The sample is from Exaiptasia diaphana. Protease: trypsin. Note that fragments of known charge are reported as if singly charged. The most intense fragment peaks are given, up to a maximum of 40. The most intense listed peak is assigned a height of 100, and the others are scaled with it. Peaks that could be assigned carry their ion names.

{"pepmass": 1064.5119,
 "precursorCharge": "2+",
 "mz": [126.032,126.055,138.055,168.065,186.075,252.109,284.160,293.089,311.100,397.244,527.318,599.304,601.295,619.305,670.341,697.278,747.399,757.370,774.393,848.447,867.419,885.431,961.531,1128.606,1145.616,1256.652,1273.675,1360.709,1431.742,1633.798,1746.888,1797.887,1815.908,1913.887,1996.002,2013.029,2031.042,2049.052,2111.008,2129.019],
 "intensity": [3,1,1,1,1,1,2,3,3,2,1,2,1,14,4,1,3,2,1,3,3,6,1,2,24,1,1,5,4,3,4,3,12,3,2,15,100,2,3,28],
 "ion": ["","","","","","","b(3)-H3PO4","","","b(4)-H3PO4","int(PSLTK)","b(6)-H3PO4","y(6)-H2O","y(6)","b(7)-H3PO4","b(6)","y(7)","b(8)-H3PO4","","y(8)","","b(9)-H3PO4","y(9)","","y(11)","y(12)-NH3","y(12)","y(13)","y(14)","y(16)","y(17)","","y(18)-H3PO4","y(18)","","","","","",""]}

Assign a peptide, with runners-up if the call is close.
{"TLS[Phospho]LSDASQPSLTKPSNSSK": "95%", "T[Phospho]LSLSDASQPSLTKPSNSSK": "5%"}
The doubt is over which residue is modified.

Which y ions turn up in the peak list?
y6, y7, y8, y9, y11, y12, y13, y14, y16, y17 and y18.

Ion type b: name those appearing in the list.
b6.

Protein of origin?
ATP-citrate synthase (A0A913YSN1), residues 455 to 474.

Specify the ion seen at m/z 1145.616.
m/z: 1145.616 | Ion: y(11) | Description: the last 11 residues (PSLTKPSNSSK), charge 1+